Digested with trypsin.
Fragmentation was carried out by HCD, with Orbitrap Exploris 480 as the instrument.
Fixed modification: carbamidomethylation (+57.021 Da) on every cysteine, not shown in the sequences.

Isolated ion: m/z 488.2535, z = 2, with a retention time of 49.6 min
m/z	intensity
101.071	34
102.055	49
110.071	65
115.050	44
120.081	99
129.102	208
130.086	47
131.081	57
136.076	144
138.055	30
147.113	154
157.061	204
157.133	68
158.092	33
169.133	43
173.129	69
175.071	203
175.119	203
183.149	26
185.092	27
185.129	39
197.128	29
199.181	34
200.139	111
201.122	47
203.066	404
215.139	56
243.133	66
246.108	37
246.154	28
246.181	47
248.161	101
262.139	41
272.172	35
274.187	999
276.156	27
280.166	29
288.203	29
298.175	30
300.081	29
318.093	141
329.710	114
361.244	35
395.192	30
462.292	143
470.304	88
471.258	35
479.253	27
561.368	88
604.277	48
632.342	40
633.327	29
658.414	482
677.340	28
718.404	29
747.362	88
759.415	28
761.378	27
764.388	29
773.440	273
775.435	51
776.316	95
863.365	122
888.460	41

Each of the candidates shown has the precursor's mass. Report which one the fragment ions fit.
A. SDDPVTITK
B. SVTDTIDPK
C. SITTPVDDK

(A)

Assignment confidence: high
Fragment matches:
* 129.10 = y1-H2O
* 130.09 = y1-NH3
* 147.11 = y1
* 175.07 = a2
* 203.07 = b2
* 248.16 = y2
* 280.17 = int PVT-H2O
* 298.18 = int PVT
* 300.08 = b3-H2O
* 318.09 = b3
* 329.71 = y6++
* 361.24 = y3
* 462.29 = y4
* 479.25 = p-H2O++
* 658.41 = y6
* 773.44 = y7
* 888.46 = y8